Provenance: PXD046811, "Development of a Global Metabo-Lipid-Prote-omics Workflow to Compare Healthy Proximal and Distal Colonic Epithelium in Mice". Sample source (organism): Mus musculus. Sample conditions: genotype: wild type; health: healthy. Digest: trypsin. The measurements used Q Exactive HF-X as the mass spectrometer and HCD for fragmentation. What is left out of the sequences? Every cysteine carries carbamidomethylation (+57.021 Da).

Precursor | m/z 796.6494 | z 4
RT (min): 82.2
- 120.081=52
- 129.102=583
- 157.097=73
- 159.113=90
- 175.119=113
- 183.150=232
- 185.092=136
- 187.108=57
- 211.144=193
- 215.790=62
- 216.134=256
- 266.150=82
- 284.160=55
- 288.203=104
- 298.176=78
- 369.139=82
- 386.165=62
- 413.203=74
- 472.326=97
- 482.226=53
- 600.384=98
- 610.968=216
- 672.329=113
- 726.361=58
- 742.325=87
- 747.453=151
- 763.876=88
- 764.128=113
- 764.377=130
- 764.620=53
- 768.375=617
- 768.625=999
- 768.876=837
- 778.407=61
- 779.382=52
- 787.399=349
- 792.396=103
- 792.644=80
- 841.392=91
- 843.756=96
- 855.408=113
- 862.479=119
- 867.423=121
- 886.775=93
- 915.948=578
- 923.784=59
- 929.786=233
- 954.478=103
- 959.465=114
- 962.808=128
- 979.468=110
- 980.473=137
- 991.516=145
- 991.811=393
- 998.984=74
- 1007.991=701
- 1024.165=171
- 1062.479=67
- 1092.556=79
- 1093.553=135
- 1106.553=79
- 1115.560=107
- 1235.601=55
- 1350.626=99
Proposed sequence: LPSVEEAEVSKPSPPASKDEDEDFQAILR (prob. 99%)
Mods: none | Chemical formula: C138H219N35O51 | Monoisotopic mass: 3182.5619 Da | Mass error: +2.1 ppm | Species: Mus musculus | Observed mass: 3182.568 Da | Residues whose order the peaks leave open: S10-K11, P15-K18, A26-I27
Ions assigned:
- 120.081: imm. F
- 157.097: internal PS-28
- 159.113: internal SV-28
- 175.119: y1
- 183.150: a2
- 185.092: internal PS
- 187.108: internal SV
- 211.144: b2
- 216.134: internal SK
- 266.150: internal PPA
- 284.160: internal PSV
- 288.203: y2
- 298.176: b3
- 413.203: internal PSVE
- 472.326: y4
- 600.384: y5
- 610.968: y16(3+)
- 672.329: y18(3+)
- 726.361: b7
- 747.453: y6
- 768.375: y28(4+)
- 768.625: y28(4+) 13C
- 768.876: y28(4+) 13C2
- 792.396: prec-17(4+)
- 792.644: prec-17(4+) 13C
- 843.756: y23(3+)
- 855.408: b8
- 862.479: y7
- 867.423: y15(2+)
- 886.775: y24(3+)
- 915.948: y16(2+)
- 929.786: y25(3+)
- 954.478: b9
- 959.465: y17(2+)
- 962.808: y26(3+)
- 991.516: y8
- 991.811: y27(3+)
- 998.984: y18-18(2+)
- 1007.991: y18(2+)
- 1024.165: y28(3+)
- 1106.553: y9
- 1115.560: y20(2+)
- 1235.601: y10
- 1350.626: y11